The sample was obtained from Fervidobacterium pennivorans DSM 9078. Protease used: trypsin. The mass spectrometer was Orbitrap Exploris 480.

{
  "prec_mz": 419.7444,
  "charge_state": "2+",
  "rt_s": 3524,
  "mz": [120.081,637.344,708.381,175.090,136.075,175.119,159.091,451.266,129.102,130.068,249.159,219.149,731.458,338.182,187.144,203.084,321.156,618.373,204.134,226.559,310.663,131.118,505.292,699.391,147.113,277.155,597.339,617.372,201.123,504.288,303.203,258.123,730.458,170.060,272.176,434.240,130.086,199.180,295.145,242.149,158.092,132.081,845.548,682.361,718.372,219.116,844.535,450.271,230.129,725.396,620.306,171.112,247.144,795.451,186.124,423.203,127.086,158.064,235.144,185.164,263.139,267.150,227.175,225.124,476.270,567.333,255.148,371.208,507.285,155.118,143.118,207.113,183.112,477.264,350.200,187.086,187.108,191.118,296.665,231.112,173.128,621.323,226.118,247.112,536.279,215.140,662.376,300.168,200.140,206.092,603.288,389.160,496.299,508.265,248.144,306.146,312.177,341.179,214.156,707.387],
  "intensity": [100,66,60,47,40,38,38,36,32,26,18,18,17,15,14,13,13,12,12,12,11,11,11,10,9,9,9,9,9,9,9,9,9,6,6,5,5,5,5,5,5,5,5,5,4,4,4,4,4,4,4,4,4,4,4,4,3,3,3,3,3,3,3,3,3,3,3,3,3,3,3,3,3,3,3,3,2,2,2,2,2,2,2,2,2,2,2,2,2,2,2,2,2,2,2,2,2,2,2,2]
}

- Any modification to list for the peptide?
  The answer is no.

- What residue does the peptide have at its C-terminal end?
  Lysine (K)

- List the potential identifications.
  {"IQFFVGK": 0.99}

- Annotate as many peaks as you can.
  y1 147.113
y2 204.134
y3 303.203
y4 450.271
y5 597.339
y6 725.396
b2 242.149
y1-18 129.102
y1-17 130.086
y2-18 186.124
y2-17 187.108
b2-17 225.124
b3-18 371.208
a2 214.156
internal QFF 423.203
Imm-F 120.081
Probable co-eluting peptide: TIM(ox)VLDAAIHR/3 at m/z 419.23, with y1 175.119, b2 215.140, y2 312.177, y4 496.299, y5 567.333, y6 682.361, y7 795.451